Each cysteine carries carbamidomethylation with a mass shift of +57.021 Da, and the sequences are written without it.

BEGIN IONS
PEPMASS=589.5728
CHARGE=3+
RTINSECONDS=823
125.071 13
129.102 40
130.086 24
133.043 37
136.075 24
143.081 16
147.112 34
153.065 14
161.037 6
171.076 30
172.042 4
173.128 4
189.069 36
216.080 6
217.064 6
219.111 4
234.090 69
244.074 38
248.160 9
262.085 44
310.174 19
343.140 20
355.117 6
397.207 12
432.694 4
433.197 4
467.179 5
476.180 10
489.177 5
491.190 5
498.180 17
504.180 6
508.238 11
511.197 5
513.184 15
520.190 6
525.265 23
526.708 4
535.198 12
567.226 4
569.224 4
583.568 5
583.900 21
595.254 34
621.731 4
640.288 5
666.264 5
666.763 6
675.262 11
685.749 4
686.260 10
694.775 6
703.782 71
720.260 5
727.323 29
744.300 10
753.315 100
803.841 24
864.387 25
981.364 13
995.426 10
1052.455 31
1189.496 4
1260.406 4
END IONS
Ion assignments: 147.112 -> y1, 310.174 -> y2, 397.207 -> y3, 525.265 -> y4, 640.288 -> y5, 727.323 -> y6, 864.387 -> y7, 432.694 -> y7 2+, 995.426 -> y8, 1052.455 -> y9, 1189.496 -> y10, 595.254 -> y10 2+, 675.262 -> y11 2+, 703.782 -> y12 2+, 753.315 -> y13 2+, 803.841 -> y14 2+, 262.085 -> b2, 621.731 -> b11 2+, 685.749 -> b12 2+, 129.102 -> y1-H2O, 130.086 -> y1-NH3, 508.238 -> y4-NH3, 666.264 -> y11-H2O 2+, 666.763 -> y11-NH3 2+, 694.775 -> y12-H2O 2+, 744.300 -> y13-H2O 2+, 244.074 -> b2-H2O, 343.140 -> b3-H2O, 720.260 -> b13-H2O 2+, 133.043 -> a1, 234.090 -> a2, 583.568 -> p-H2O 3+, 583.900 -> p-NH3 3+, 189.069 -> int GM, 355.117 -> int GCH, 136.075 -> imm(Y), 433.197 -> y7 2+ iso1
Rank 1: CTVGCHGMHSDQSYK [0.99]
Mods: only the fixed ones; Intensity explained: 78%; Bond coverage: 14 of 14; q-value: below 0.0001; Source protein: Apolipophorins (100120378, A0A7M7G5E8); Protein positions: 29-43; Taxon: Nasonia vitripennis

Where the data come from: The origin of the sample is Nasonia vitripennis. Digestion: trypsin. Instrument: Q Exactive HF.